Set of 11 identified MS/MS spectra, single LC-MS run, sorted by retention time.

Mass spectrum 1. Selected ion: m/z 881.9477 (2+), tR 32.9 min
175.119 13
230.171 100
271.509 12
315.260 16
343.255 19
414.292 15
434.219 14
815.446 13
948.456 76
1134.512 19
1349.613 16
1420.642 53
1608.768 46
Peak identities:
  175.119 y1
  230.171 intact tag
  315.260 a1
  343.255 b1
  414.292 b2
  434.219 y4
  815.446 b6
  948.456 y9
  1134.512 y11
  1349.613 y13
  1420.642 y14
Possible peptides:
1. [TMT6plex]-IASQADSIGQEAMGR	0.90
Elemental formula: C69[13C]4H124N21[15N]O26S; Monoisotopic mass: 1761.8882 Da; Precursor mass error: -4.2 ppm; Species: Danio rerio

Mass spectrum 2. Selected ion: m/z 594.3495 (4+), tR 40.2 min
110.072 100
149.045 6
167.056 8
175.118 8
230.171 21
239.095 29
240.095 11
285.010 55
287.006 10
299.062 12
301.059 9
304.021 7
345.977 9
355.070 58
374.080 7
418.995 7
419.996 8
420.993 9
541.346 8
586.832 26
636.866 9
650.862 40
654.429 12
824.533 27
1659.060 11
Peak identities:
  110.072 immonium H
  175.118 y1
  230.171 intact tag
  541.346 y5
  586.832 b6^2
  650.862 b7^2
  654.429 y6
  824.533 y8
Possible peptides:
1. [TMT6plex]-EK[TMT6plex]TPEEQHLGILGPVIR	0.90
Elemental formula: C101[13C]8H182N26[15N]2O30; Monoisotopic mass: 2373.3786 Da; Precursor mass error: -4.1 ppm; Species: Danio rerio

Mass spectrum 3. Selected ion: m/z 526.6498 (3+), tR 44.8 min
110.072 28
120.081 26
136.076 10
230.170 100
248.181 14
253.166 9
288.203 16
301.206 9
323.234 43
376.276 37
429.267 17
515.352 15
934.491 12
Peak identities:
  120.081 immonium F
  230.170 intact tag
  301.206 b1
  323.234 y3^2
  376.276 y1
  429.267 b2
  515.352 y2-17
Possible peptides:
1. [TMT6plex]-AQFLEDIRK[TMT6plex]	0.98
Elemental formula: C66[13C]8H122N16[15N]2O19; Monoisotopic mass: 1576.9343 Da; Precursor mass error: -4.2 ppm; Species: Danio rerio

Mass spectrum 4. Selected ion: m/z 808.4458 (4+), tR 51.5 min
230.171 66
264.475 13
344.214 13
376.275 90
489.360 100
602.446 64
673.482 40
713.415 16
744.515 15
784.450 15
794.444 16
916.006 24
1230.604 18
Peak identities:
  230.171 intact tag
  344.214 b1
  376.275 y1
  489.360 y2
  602.446 y3
  673.482 y4
  713.415 b4
  744.515 y5
  784.450 b5
  794.444 b10^2
  1230.604 b9
Possible peptides:
1. [TMT6plex]-NQQLATTEDK[TMT6plex]LEQTNAENAALIK[TMT6plex]	0.90
Elemental formula: C130[13C]12H239N34[15N]3O47; Monoisotopic mass: 3229.7763 Da; Precursor mass error: -6.9 ppm; Species: Danio rerio

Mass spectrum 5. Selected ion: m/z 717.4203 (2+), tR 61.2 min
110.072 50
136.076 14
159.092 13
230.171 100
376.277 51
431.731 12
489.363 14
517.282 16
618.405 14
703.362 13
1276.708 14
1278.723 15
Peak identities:
  159.092 immonium W
  230.171 intact tag
  376.277 y1
  489.363 y2
  517.282 b3
  618.405 y3
  703.362 b4
Possible peptides:
1. [TMT6plex]-EGTWIELK[TMT6plex]	0.99
Elemental formula: C61[13C]8H110N12[15N]2O18; Monoisotopic mass: 1432.8332 Da; Precursor mass error: -5.0 ppm; Species: Danio rerio

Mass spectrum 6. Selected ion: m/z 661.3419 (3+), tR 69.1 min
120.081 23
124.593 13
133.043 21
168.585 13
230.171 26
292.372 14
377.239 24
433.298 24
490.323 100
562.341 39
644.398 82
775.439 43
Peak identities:
  120.081 immonium F
  133.043 immonium C(cam)
  230.171 intact tag
  377.239 b1
  433.298 y2
  490.323 b2
  562.341 y3
  644.398 b4
  775.439 b5
Possible peptides:
1. [TMT6plex]-FLPGMEC[Carbamidomethyl]AGDLEGK[TMT6plex]	0.90
Elemental formula: C81[13C]8H142N18[15N]2O26S2; Monoisotopic mass: 1981.0055 Da; Precursor mass error: -0.8 ppm; Species: Danio rerio

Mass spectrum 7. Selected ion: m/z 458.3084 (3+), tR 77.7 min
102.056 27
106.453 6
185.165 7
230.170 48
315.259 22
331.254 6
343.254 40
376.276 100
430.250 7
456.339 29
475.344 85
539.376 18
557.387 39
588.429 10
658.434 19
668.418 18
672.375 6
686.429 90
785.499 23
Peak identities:
  102.056 immonium E
  230.170 intact tag
  315.259 a1
  343.254 b1
  376.276 y1
  456.339 b2
  475.344 y2
  539.376 b3-18
  557.387 b3
  588.429 y3
  658.434 a4
  668.418 b4-18
  686.429 b4
  785.499 b5
Possible peptides:
1. [TMT6plex]-LITEVLVK[TMT6plex]	0.99
Elemental formula: C59[13C]8H119N11[15N]2O16; Monoisotopic mass: 1371.9107 Da; Precursor mass error: -5.3 ppm; Species: Danio rerio

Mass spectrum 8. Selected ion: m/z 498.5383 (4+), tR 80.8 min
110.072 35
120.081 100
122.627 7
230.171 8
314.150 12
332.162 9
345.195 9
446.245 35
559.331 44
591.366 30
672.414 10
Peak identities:
  110.072 immonium H
  120.081 immonium F
  230.171 intact tag
  314.150 int(FPS-18)
  332.162 int(FPS)
  345.195 b1
  446.245 b2
  559.331 b3
  591.366 y3
  672.414 b4
Possible peptides:
1. [TMT6plex]-DTLLFPSFIHSQK[TMT6plex]	0.90
Elemental formula: C88[13C]8H149N19[15N]2O24; Monoisotopic mass: 1990.1293 Da; Precursor mass error: -2.6 ppm; Species: Danio rerio

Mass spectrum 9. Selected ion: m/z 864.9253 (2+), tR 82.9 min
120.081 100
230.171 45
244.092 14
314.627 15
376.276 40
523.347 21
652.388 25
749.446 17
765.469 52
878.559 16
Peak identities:
  120.081 immonium F
  230.171 intact tag
  244.092 int(DQ)
  376.276 y1
  523.347 y2
  652.388 y3
  765.469 y4
  878.559 y5
Possible peptides:
1. [Acetyl]-SDFSEDQILEFK[TMT6plex]	0.90
Elemental formula: C75[13C]4H118N15[15N]O27; Monoisotopic mass: 1727.8457 Da; Precursor mass error: -5.6 ppm

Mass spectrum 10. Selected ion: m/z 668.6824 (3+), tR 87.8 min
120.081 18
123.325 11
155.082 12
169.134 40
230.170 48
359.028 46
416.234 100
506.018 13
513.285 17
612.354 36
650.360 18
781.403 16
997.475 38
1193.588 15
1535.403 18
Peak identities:
  120.081 immonium F
  155.082 int(GP)
  230.170 intact tag
  416.234 b2
  513.285 b3
  612.354 b4
  650.360 y5
  781.403 y6
  997.475 y8
  1193.588 y10
Possible peptides:
1. [TMT6plex]-ADPVAAGPVSEMFNTIR	0.90
Elemental formula: C85[13C]4H143N22[15N]O27S; Monoisotopic mass: 2003.0349 Da; Precursor mass error: -4.8 ppm; Species: Danio rerio

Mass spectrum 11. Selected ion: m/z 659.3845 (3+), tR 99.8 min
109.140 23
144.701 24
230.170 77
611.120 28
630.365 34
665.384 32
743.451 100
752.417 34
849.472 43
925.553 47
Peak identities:
  230.170 intact tag
  630.365 b4
  665.384 y4
  743.451 b5
  752.417 y5
  849.472 y6
  925.553 b7-18
Possible peptides:
1. [TMT6plex]-LAESLLSIAPSGMTK[TMT6plex]	0.90
Elemental formula: C82[13C]8H156N18[15N]2O26S; Monoisotopic mass: 1975.1429 Da; Precursor mass error: -5.7 ppm; Species: Danio rerio

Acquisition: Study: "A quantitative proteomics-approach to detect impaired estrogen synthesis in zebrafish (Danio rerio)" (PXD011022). The biological material was derived from Danio rerio. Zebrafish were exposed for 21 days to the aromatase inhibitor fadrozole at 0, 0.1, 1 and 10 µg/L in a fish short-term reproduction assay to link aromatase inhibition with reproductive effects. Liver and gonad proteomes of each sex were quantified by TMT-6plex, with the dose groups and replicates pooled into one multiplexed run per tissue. Tissue homogenized in urea/thiourea/CHAPS/TEAB; TCEP reduction, iodoacetamide alkylation, overnight trypsin digestion; TMT-6plex labelling and pooling; nanoLC gradient 5–95% acetonitrile, data-dependent acquisition on Q Exactive. Sample conditions: material: liver; time: 21 days exposure. Enzyme used for proteolysis: trypsin. Tandem mass spectra were obtained on Q Exactive.